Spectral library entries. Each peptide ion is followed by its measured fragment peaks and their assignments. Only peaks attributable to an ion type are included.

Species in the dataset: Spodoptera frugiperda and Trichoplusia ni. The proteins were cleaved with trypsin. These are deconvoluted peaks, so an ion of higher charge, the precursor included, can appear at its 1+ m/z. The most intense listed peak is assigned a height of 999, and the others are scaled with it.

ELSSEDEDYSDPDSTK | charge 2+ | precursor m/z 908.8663
1574.597  54 y14
1487.567  38 y13
1382.524  23 y12-H2O
1271.488  126 y11
1156.463  86 y10
1138.450  32 y10-H2O
1027.421  140 y9
912.393  155 y8
749.330  175 y7
662.298  86 y6
547.271  999 y5
529.262  86 y5-H2O
450.220  47 y4
415.145  23 internal SDPD
399.187  29 b4-H2O
360.103  64 internal DED
335.192  187 y3
332.108  75 internal SED
314.098  30 internal SED-H2O
312.154  130 b3-H2O
304.113  28 internal SSE
300.119  40 internal SDP
286.103  86 internal SSE-H2O
248.160  55 y2
245.076  94 internal ED
243.133  125 b2
227.066  35 internal ED-H2O
225.123  130 b2-H2O
217.082  85 internal SE
215.139  495 a2
213.087  56 internal DP
199.071  118 internal SE-H2O
189.086  34 internal ST
175.071  65 internal SS
157.061  71 internal SS-H2O
147.113  95 y1
147.076  58 internal SS-CO
136.076  45 Y immonium
130.086  47 y1-NH3
129.102  107 y1-H2O
Confidence in the match: 99%

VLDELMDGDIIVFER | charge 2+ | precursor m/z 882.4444
1551.747  58 y13
1307.667  166 y11
1194.583  962 y10
1176.578  157 y10-H2O
1063.540  999 y9
1046.521  118 y9-NH3
948.514  563 y8
891.500  95 y7
776.466  388 y6
663.380  144 y5
570.308  99 b5
550.299  187 y4
542.321  70 a5
471.246  151 internal LDEL
457.228  305 b4
451.230  230 y3
429.236  75 a4
374.175  81 internal ELM
358.161  674 internal LDE
342.202  59 internal DII
340.149  55 internal LDE-H2O
328.188  359 b3
304.161  74 y2
245.131  63 internal LM
245.077  503 internal DE
243.134  386 internal EL
229.118  200 internal LD
227.176  218 internal II
217.137  73 internal LM-CO
217.082  77 internal DE-CO
215.139  145 internal EL-CO
213.160  294 b2
201.123  90 internal LD-CO
185.165  484 a2
175.119  571 y1
158.092  53 y1-NH3
120.081  210 F immonium
Confidence in the match: 99%

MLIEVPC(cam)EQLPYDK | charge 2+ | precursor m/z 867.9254
1377.636  51 y11
1248.592  109 y10
1149.525  855 y9
1131.505  45 y9-H2O
1052.471  67 y8
892.441  56 y7
763.399  47 y6
746.377  36 y6-NH3
635.340  157 y5
628.275  374 internal PC(cam)EQL
531.221  39 internal C(cam)EQL
522.256  894 y4
515.192  454 internal PC(cam)EQ
504.246  62 y4-H2O
487.259  261 b4
459.266  80 a4
455.287  42 internal LIEV
425.201  70 y3
418.139  64 internal C(cam)EQ
387.133  236 internal PC(cam)E
376.150  144 internal PYD
358.216  320 b3
356.218  165 internal LIE
342.202  179 internal IEV
262.140  219 y2
258.090  229 internal PC(cam)
245.132  999 b2
243.134  537 internal IE
230.096  57 internal PC(cam)-CO
229.119  87 internal EV
227.175  121 internal LI
217.137  884 a2
215.139  123 internal IE-CO
201.123  48 internal EV-CO
199.181  99 internal LI-CO
147.113  62 y1
130.086  30 y1-NH3
129.102  37 y1-H2O
Confidence in the match: 99%

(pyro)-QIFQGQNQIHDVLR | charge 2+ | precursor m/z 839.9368
1290.659  194 y11-NH3
1179.624  540 y10
1162.594  112 y10-NH3
1122.598  99 y9
1105.584  236 y9-NH3
994.544  339 y8
977.516  65 y8-NH3
927.432  62 b8
880.500  121 y7
863.471  67 y7-NH3
752.441  240 y6
639.357  528 y5
557.272  80 b5
502.299  305 y4
500.252  71 b4
389.217  78 internal IFQ
387.271  341 y3
372.192  168 b3
333.155  68 internal FQG
288.203  159 y2
276.134  300 internal FQ
243.109  54 internal QN
197.128  86 a2
186.087  80 internal QG
175.119  377 y1
120.081  999 F immonium
110.072  112 H immonium
Confidence in the match: 99%

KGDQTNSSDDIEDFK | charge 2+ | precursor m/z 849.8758
1698.742  999 p
1552.632  47 b14
1405.571  302 b13
1381.573  51 y12-NH3
1290.538  48 b12
1270.540  106 y11
1169.489  87 y10
1161.500  115 b11
1055.453  131 y9
1048.417  488 b10
1031.387  67 b10-NH3
968.417  80 y8
933.392  131 b9
766.362  107 y6
731.328  47 b7
651.338  113 y5
644.301  75 b6
538.242  118 y4
530.254  42 b5
520.238  71 y4-H2O
513.232  45 b5-NH3
512.246  42 b5-H2O
412.183  69 b4-NH3
409.208  221 y3
391.197  45 y3-H2O
358.159  64 internal DIE
301.150  170 b3
294.181  866 y2
276.171  91 y2-H2O
245.077  97 internal ED
186.123  44 b2
147.113  511 y1
130.086  272 y1-NH3
129.102  667 y1-H2O
120.081  471 F immonium
Confidence in the match: 99%